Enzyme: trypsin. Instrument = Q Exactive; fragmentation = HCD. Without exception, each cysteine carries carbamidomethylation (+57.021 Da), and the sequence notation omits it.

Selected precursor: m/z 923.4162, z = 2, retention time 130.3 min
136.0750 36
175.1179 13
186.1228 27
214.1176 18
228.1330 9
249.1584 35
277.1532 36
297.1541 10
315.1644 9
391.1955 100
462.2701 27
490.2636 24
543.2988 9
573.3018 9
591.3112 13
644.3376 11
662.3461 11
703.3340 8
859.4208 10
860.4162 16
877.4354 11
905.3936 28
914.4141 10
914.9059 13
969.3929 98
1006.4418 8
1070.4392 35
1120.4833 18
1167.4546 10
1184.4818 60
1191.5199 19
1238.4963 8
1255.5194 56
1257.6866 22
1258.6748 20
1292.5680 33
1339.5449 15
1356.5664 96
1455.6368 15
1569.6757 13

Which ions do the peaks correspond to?
immonium Y 136.08
y1 175.12
internal-NV-CO 186.12
internal-NV 214.12
internal-LN 228.13
a2 249.16
b2 277.15
internal-NVT-H2O 297.15
internal-NVT 315.16
b3 391.20
a4 462.27
b4 490.26
b5-H2O 573.30
b5 591.31
b6-H2O 644.34
b6 662.35
b8-H2O 859.42
b8-NH3 860.42
b8 877.44
y7-CH4SO 905.39
p-H2O²⁺ 914.41
p-NH3²⁺ 914.91
y7 969.39
y8-CH4SO 1006.44
y8 1070.44
y9-CH4SO 1120.48
y9-NH3 1167.45
y9 1184.48
y10-CH4SO 1191.52
y10-NH3 1238.50
y10 1255.52
y11-CH4SO 1292.57
y11-NH3 1339.54
y11 1356.57
y12 1455.64
y13 1569.68

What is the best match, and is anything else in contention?
YLNVTANTPEEM(+15.99)YER
Certainty: 0.95

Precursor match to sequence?
The deviation from the calculated m/z of 923.4198 is -3.9 ppm.